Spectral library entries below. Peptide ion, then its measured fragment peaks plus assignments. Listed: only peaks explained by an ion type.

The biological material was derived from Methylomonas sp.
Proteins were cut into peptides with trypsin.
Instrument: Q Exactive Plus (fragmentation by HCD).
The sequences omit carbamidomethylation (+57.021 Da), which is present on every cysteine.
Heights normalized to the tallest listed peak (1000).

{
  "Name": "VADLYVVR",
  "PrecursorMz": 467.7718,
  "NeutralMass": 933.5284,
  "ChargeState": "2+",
  "masses": [764.431, 746.425, 649.404, 632.378, 536.320, 519.293, 399.223, 286.140, 258.145, 229.118, 201.124, 175.119, 171.113, 158.093, 143.118, 136.076, 112.087],
  "heights": [352, 19, 350, 10, 198, 19, 13, 142, 58, 38, 24, 180, 10, 36, 1000, 17, 12],
  "ann": ["y6", "y6-H2O", "y5", "y5-NH3", "y4", "y4-NH3", "b4", "b3", "a3", "internal-DL", "internal-DL-CO", "y1", "b2", "y1-NH3", "a2", "Y immonium", "R-NH3 immonium"]
}
Match probability: 95%

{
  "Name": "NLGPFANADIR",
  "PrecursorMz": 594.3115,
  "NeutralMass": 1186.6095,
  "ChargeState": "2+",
  "masses": [960.489, 903.468, 806.415, 659.348, 588.312, 474.268, 452.239, 316.166, 302.150, 288.203, 268.130, 245.128, 228.134, 217.134, 211.108, 200.139, 186.088, 175.119, 158.092, 155.082, 127.087, 120.081],
  "heights": [563, 322, 274, 373, 184, 67, 78, 71, 68, 1000, 75, 87, 500, 157, 270, 902, 70, 411, 93, 204, 178, 564],
  "ann": ["y9", "y8", "y7", "y6", "y5", "y4", "y8^2", "internal-PFA", "internal-GPF", "y2", "b3-NH3", "internal-PF", "b2", "internal-PF-CO", "b2-NH3", "a2", "internal-AN", "y1", "y1-NH3", "internal-GP", "internal-GP-CO", "F immonium"]
}
Match probability: 99%